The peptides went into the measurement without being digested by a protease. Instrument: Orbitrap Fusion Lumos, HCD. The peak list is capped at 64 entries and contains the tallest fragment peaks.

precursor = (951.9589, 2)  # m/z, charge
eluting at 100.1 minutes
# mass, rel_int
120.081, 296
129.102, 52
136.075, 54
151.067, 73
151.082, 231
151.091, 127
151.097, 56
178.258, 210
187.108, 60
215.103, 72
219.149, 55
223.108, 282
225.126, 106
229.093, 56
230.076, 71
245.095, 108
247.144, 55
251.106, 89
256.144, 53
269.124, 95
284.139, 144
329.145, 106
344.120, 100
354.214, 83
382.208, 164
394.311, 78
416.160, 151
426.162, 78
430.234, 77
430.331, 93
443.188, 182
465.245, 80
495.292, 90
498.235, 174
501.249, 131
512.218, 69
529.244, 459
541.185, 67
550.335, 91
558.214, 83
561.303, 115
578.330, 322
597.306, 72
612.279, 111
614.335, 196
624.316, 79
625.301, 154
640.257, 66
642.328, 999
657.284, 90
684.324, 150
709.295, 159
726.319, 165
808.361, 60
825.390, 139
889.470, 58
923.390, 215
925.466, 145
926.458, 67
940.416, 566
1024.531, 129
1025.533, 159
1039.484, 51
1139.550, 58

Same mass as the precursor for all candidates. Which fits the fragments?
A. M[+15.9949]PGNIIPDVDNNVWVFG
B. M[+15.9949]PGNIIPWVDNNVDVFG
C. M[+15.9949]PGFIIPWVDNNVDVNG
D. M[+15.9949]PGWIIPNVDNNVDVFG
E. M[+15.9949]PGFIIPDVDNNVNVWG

The peptide is M[+15.9949]PGNIIPWVDNNVDVFG (B). Matched b and y ion counts: 5 for A, 8 for B, 1 for C, 5 for D and 1 for E.

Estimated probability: 0.95
Peak labels: 642.328 -> b6+ | 529.244 -> b5+ | 578.330 -> b6-CH4SO+ | 120.081 -> Imm-F | 223.108 -> y2+ | 614.335 -> a6+ | 443.188 -> int(VDNN) | 498.235 -> int(PWVD) | 726.319 -> int(PWVDNN) | 382.208 -> int(PGNI) | 1025.533 -> b9+ iso1 | 625.301 -> b6-NH3+ | 416.160 -> b4+ | 925.466 -> b8+ | 501.249 -> a5+ | 1024.531 -> b9+ | 612.279 -> int(PWVDN) | 245.095 -> b2+ | 329.145 -> int(VDN) | 344.120 -> int(DNN) | 269.124 -> int(PGN) | 495.292 -> int(PGNII) | 465.245 -> b5-CH4SO+ | 624.316 -> b6-H2O+ | 512.218 -> b5-NH3+ | 1139.550 -> b10+